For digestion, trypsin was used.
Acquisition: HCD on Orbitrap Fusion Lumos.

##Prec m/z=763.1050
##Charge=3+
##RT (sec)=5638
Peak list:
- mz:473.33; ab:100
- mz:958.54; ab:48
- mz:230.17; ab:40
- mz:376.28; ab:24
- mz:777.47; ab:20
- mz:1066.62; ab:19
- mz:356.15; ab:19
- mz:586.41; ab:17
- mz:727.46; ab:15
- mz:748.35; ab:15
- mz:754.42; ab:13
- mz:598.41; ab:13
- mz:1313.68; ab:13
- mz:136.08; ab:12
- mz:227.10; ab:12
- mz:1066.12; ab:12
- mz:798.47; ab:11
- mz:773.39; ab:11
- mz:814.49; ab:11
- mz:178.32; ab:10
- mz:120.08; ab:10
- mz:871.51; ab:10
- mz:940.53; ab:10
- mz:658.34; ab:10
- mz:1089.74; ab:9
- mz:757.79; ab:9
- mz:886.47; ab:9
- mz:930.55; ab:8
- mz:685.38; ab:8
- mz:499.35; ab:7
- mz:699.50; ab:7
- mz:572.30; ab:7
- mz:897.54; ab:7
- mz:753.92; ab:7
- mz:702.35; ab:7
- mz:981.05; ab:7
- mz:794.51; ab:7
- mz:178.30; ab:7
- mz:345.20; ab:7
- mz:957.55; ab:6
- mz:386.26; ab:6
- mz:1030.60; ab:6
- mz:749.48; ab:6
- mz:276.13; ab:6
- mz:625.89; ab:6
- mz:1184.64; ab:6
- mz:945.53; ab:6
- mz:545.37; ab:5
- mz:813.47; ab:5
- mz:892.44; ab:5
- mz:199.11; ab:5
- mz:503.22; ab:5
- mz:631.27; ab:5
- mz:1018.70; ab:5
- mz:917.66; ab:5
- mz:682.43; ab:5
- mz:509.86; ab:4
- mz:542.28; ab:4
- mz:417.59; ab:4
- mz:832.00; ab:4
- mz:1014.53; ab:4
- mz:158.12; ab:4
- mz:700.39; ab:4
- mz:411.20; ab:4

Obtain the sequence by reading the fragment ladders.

The neutral mass is 2286.293 Da for the 3+ precursor at m/z 763.1050.

y ladder, read from the C-terminal end, beginning with water plus a proton (19.018):
y1 376.28: +357.26 = K(+229.16)
y2 473.33: +97.05 = P
y3 586.41: +113.08 = L/I
y4 699.50: +113.09 = L/I
Last y ion to whole peptide (MH+): 1587.80 = an unresolved gap

b ions: N-terminus first, starting mass one proton (1.007):
b? 386.26: +385.25 = a gap that could be R, or G + V, after taking off the terminal +229.16
b? 499.35: +113.09 = L/I
b? 598.41: +99.06 = V
b? 727.46: +129.05 = E
b? 814.49: +87.03 = S
b? 871.51: +57.02 = G
b? 958.54: +87.03 = S
b? 1184.64: +226.10 = a gap that could be E + P
b? 1313.68: +129.04 = E

Across the two ladders, b 1313.68 to the complement of y 699.50: 275.13 = a gap that could be F + Q

Together the steps give <gap 385.25>LVESGS<gap 226.10>E<gap 275.13>LLPK(+229.16), with each open stretch written as its mass. Leu and Ile weigh the same, so both are written L.

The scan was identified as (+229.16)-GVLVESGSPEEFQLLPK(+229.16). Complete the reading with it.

385.25: (+229.16)-GV, 385.253 by calculation
226.10: PE, 226.095 by calculation
275.13: FQ, 275.127 by calculation
Calculated mass 2286.288 Da; observed 2286.293 Da.

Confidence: firm
Annotated peaks:
y(1): 376.28
y(2): 473.33
y(3): 586.41
y(4): 699.50
b(2): 386.26
b(3): 499.35
b(4): 598.41
b(5): 727.46
b(6): 814.49
b(7): 871.51
b(8): 958.54
b(10): 1184.64
b(11): 1313.68
y(10)-NH3²⁺: 700.39
y(14)-NH3²⁺: 886.47
b(8)-H2O: 940.53
a(8): 930.55
internal PE-CO: 199.11
internal PE: 227.10
internal FQ: 276.13
internal PEE: 356.15
internal PEEF: 503.22
internal PEEFQ: 631.27
imm F: 120.08
cleaved tag: 230.17